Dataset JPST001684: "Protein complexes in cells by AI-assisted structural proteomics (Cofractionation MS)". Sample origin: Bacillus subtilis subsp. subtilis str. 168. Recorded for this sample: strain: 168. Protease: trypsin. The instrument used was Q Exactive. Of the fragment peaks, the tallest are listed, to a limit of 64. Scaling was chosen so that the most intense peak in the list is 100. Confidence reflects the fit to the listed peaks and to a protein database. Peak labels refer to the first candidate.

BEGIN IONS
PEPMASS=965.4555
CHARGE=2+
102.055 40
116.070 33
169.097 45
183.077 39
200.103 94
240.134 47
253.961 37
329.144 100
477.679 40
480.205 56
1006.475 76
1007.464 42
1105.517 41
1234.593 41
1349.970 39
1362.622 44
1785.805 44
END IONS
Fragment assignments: [(1006.475, "y9"), (1105.517, "y10"), (1234.593, "y11"), (1362.622, "y12"), (200.103, "b2"), (329.144, "b3"), (183.077, "b2-NH3"), (480.205, "b5-NH3"), (169.097, "int. PA"), (240.134, "int. PAA"), (102.055, "E immonium")]
What it could be:
1. QAEPAAQEVSE(+14.02)E(+14.02)AQSEAK (confidence 10%)
2. QAEPAAQEVSE(+14.02)EAQSE(+14.02)AK (confidence 10%)
3. QAEPAAQEVSEE(+14.02)AQSE(+14.02)AK (confidence 10%)
4. something unlisted (confidence 70%)
The site of the modification is ambiguous.